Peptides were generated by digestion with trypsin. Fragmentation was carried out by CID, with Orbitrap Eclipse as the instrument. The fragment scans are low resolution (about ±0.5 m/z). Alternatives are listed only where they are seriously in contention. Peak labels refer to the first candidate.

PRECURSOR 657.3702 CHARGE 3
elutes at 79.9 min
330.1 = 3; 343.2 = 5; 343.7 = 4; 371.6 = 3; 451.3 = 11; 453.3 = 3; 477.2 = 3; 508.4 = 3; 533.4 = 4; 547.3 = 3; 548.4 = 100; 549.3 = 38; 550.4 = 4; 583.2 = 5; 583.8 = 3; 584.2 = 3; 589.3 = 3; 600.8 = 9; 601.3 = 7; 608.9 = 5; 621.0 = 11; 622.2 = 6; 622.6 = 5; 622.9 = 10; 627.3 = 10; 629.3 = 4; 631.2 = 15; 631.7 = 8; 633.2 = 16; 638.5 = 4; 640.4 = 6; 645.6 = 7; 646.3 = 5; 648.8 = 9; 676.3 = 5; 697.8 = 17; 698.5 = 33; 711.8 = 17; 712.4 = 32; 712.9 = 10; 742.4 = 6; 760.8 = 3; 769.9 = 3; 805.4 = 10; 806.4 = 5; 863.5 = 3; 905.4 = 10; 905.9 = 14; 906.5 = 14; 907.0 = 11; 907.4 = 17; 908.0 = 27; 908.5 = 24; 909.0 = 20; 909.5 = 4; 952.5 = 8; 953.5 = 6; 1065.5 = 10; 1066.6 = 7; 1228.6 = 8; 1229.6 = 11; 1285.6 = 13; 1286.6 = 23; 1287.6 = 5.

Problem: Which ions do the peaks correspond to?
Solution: y1 +K(+304.21) at 451.3, y2 +P at 548.4, y4 +GH at 742.4, y5 +Y at 905.4, y5^2 at 453.3, b2 +(+304.21)-EI at 547.3, b3 +E at 676.3, b4 +E at 805.4, b5 +F at 952.5, b6 +L at 1065.5, b6^2 at 533.4, b7 +Y at 1228.6, b8 +G at 1285.6, b9^2 +H at 711.8, y2 13C at 549.3, b4 13C at 806.4, b5 13C at 953.5, b6 13C at 1066.6

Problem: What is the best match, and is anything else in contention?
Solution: (+304.21)-EIEEFLYGHPK(+304.21)
Reliability: very strong, 99%